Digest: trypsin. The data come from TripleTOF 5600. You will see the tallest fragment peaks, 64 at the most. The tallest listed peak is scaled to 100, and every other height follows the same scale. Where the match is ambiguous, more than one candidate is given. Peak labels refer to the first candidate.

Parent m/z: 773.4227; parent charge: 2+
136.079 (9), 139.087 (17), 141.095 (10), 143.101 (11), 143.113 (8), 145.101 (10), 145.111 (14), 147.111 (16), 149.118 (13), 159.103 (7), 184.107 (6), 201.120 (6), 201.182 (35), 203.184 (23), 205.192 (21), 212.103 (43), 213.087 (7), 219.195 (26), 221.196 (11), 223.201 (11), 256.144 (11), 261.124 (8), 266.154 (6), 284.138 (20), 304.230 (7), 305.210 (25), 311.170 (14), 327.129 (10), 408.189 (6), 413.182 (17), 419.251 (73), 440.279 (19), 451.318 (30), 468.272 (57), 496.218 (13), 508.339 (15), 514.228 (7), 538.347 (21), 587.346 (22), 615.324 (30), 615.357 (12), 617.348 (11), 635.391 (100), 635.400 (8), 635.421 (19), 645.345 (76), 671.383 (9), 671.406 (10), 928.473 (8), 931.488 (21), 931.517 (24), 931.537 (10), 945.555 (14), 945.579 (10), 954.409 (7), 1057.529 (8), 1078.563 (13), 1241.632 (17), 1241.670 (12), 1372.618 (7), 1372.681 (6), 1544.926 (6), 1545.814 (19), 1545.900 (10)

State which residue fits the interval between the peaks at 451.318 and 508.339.
The match is glycine (G): gap 57.021, residue mass 57.021.

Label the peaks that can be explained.
305.210 intact tag
440.279 a1+
451.318 y1+
468.272 b1+
508.339 y2+
587.346 a2+
671.406 y3+
931.517 y5+

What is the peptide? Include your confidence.
[+304.2054]-YFPYYGK[+304.2054] [high]

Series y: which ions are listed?
y1, y2, y3 and y5.